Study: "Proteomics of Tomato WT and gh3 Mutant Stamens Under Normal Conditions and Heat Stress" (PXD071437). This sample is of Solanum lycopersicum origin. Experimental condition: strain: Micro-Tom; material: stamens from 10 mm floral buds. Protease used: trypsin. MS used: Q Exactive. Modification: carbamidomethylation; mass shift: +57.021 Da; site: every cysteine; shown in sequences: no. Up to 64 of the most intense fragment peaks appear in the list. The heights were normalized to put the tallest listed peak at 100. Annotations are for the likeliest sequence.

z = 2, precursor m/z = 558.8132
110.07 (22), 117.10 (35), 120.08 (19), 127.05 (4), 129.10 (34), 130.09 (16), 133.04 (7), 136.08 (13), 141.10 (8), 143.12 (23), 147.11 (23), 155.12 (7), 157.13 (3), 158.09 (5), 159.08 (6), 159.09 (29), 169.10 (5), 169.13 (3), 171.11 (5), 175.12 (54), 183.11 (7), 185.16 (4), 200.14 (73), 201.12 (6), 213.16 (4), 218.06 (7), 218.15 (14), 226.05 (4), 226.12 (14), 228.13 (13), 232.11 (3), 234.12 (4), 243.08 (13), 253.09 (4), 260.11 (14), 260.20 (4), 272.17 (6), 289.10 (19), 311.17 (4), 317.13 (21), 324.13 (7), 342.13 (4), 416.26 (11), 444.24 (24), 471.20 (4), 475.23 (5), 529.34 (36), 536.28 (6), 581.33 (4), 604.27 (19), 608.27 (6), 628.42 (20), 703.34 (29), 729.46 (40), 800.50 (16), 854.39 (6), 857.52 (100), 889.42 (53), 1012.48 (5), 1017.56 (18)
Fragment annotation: y1 at 175.12 | y4 at 416.26 | y5 at 529.34 | y6 at 628.42 | y7 at 729.46 | y8 at 800.50 | y9 at 857.52 | y10 at 1017.56 | b2 at 260.11 | b3 at 317.13 | y1-NH3 at 158.09 | b5-H2O at 471.20 | a2 at 232.11 | int. CGA at 289.10 | Imm-C(cam) at 133.04
Possible sequences:
1. VCGATVIAVAR 0.99
Mods: only the fixed ones | Share of listed intensity explained: 38% | Bonds covered: 8 of 10 | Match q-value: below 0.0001